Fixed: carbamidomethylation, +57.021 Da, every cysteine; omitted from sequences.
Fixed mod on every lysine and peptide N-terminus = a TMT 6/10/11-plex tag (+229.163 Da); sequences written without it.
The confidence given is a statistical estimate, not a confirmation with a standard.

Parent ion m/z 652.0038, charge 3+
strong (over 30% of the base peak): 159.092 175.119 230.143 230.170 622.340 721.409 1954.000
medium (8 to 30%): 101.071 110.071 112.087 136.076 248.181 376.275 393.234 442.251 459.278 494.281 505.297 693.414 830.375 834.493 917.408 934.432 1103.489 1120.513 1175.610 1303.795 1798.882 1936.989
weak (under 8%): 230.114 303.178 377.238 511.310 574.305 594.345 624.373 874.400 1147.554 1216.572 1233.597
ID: YTQVLWSGSEDQRR
How sure: near certain
Other candidates: none in contention
Modified residues: only the fixed ones
Precursor error: -0.6 ppm
Matched intensity: 78%
Bonds covered: 9 of 13
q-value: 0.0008
From protein: Integrin alpha-3 (ITGA3, P26006)
Protein positions: 144-157
Species: Homo sapiens
Residues whose order the peaks leave open: S7-E10, Q12-R13
Explained peaks: p = 1954.000; b(3) = 622.340; Imm-W = 159.092; b(4) = 721.409; intact tag = 230.170; y(1) = 175.119; y(3) 2+ = 230.143; b(5) = 834.493; y(8)-NH3 = 917.408; b(2) = 494.281; y(9)-NH3 = 1103.489; Imm-Y = 136.076; b(1) = 393.234; a(4) = 693.414; Imm-R-NH3 = 112.087; y(3) = 459.278; y(3)-NH3 = 442.251; y(7)-NH3 = 830.375; y(8) = 934.432; y(9) = 1120.513; Imm-Q = 101.071; a(3) = 594.345; y(10)-NH3 = 1216.572; int. TQ = 230.114; y(10) = 1233.597; y(4) = 574.305

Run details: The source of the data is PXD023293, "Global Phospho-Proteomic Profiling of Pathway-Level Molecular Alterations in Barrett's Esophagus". The origin of the sample is Homo sapiens. The sample: material: esophageal biopsy; multiplexed: Barrett's esophagus, paired adjacent normal and non-Barrett's control biopsies. The protein sample was treated with trypsin for digestion. Instrument used: Q Exactive HF-X. Fragment peaks have been charge-reduced to 1+ wherever their charge could be determined.